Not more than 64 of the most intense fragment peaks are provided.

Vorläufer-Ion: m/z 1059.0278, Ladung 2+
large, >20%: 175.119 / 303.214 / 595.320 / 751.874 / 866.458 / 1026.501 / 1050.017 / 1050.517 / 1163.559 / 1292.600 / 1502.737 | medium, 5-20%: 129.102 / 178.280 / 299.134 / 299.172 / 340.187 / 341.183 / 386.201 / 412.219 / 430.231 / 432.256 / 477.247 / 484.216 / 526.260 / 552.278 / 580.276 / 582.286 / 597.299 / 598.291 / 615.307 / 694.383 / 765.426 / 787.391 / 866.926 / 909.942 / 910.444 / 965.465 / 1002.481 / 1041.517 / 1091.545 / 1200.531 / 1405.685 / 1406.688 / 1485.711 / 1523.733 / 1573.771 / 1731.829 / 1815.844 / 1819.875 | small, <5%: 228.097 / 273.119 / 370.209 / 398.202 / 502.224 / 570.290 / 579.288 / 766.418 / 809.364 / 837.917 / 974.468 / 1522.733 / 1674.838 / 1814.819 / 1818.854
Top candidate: LGQSGTAPLEHC[+57.0215]TAVYEKR
Probability: 0.99
Alternative assignments: none in contention
Mods: carbamidomethylation on C12
Chemical formula: C90H145N27O30S
Monoisotopic mass: 2116.0371 Da
Error: +1.8 ppm
Share of listed intensity explained: 82%
Bond coverage: 17 of 18
Protein match: Transketolase-like protein 2 (Tktl2, Q9D4D4)
Position in protein: 189-207
Residues the ladder does not order: G2-Q3
Labelled peaks:
| m/z | ion |
|---|---|
| 175.119 | y1+ |
| 303.214 | y2+ |
| 432.256 | y3+ |
| 595.320 | y4+ |
| 694.383 | y5+ |
| 765.426 | y6+ |
| 866.458 | y7+ |
| 1026.501 | y8+ |
| 1163.559 | y9+ |
| 582.286 | y9++ |
| 1292.600 | y10+ |
| 1405.685 | y11+ |
| 1502.737 | y12+ |
| 751.874 | y12++ |
| 1573.771 | y13+ |
| 787.391 | y13++ |
| 1674.838 | y14+ |
| 837.917 | y14++ |
| 1731.829 | y15+ |
| 1818.854 | y16+ |
| 909.942 | y16++ |
| 1002.481 | y18++ |
| 299.172 | b3+ |
| 386.201 | b4+ |
| 615.307 | b7+ |
| 1091.545 | b11+ |
| 1522.733 | b15+ |
| 1814.819 | b17+ |
| 1485.711 | y12-NH3+ |
| 965.465 | y17-NH3++ |
| 526.260 | b6-H2O+ |
| 597.299 | b7-H2O+ |
| 1050.017 | prec-H2O++ |
| 1050.517 | prec-NH3++ |
| 273.119 | int. GQS |
| 340.187 | int. PLE |
| 477.247 | int. PLEH |
| 910.444 | y16++ 13C |
| 1406.688 | y11+ 13C |
| 1523.733 | b15+ 13C |

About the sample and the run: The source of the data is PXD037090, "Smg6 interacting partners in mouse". The sample derives from Mus musculus. Sample details: material: chromatoid body from testis; genotype: Smg6 germ-cell conditional knockout (Ngn3-Cre); extract: DDX4 immunoprecipitation (chromatoid body isolation). The peptides come from proteins digested with trypsin. The instrument in this experiment was LTQ Orbitrap Elite; ions were fragmented by HCD.